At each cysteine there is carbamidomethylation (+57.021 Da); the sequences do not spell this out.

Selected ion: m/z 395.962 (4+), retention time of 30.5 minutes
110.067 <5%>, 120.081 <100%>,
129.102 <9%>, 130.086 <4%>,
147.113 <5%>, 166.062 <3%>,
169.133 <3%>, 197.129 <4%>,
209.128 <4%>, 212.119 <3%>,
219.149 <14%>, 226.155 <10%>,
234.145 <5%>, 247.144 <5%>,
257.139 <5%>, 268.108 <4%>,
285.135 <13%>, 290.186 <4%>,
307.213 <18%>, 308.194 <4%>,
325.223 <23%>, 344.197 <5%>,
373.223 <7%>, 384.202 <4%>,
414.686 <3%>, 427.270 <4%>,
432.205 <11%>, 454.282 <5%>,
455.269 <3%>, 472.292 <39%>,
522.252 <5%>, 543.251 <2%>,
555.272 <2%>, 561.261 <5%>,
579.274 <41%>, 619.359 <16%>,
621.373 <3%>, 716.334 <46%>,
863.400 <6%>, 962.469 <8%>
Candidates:
#1 KPVFFVFHGGSGSSK [firm]
Modified residues: none | Elemental formula: C75H109N19O19 | Explained intensity: 92% | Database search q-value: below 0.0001 | From protein: Fructose-bisphosphate aldolase (SMACR_08213, A0A8S8ZDL3) | Location: 261-275 | Observed mass: 1579.819 Da
Fragment ions:
  120.08 immonium F
  129.10 y1-H2O
  130.09 y1-NH3
  147.11 y1
  169.13 int PV-CO
  197.13 int PV
  209.13 b2-NH3
  219.15 int VF-CO
  226.16 b2
  234.15 y2
  247.14 int VF
  257.14 int FH-CO
  285.14 int FH
  307.21 b3-H2O
  308.19 b3-NH3
  325.22 b3
  344.20 int PVF
  384.20 int VFH
  432.21 y9²⁺
  454.28 b4-H2O
  455.27 b4-NH3
  472.29 b4
  522.25 y6
  555.27 y11²⁺
  561.26 y7-H2O
  579.27 y7
  619.36 b5
  716.33 y8
  863.40 y9
  962.47 y10

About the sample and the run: Sampled organism(s): Sordaria macrospora. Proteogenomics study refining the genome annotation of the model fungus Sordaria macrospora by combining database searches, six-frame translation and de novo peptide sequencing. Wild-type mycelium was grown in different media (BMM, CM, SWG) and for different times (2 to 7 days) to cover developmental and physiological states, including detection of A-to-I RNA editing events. Digestion of the proteins employed trypsin.